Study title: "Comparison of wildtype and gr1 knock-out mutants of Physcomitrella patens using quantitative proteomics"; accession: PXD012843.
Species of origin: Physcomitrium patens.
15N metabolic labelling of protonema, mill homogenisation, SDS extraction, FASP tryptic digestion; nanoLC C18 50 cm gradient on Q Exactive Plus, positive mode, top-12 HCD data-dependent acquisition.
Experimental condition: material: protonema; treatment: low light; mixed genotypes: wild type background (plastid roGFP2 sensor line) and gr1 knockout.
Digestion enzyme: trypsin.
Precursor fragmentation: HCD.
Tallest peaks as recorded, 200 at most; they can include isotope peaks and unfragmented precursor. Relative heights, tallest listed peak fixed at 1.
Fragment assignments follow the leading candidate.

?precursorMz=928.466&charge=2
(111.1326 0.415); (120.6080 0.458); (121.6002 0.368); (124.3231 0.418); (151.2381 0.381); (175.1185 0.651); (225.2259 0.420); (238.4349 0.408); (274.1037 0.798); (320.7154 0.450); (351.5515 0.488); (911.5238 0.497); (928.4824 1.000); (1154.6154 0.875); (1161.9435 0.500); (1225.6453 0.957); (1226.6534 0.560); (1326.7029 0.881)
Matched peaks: 175.1185 [y1], 911.5238 [y7], 1154.6154 [y9], 1225.6453 [y10], 1326.7029 [y11], 274.1037 [b3], 1226.6534 [y10 13C]
First choice: TGDQQTAQDSYIFLLR (0.90)
Mods: none | Molecular formula: C81H126N22O28 | Backbone bonds with an ion: 6 of 15 | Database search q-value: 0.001 | Protein match: Carboxypeptidase (LOC112284564, A0A2K1KCP9) | Organism: Physcomitrium patens | Measured neutral mass: 1854.917 Da | Stretches of unproven order: T1-D3, Q8-D9, S10-L15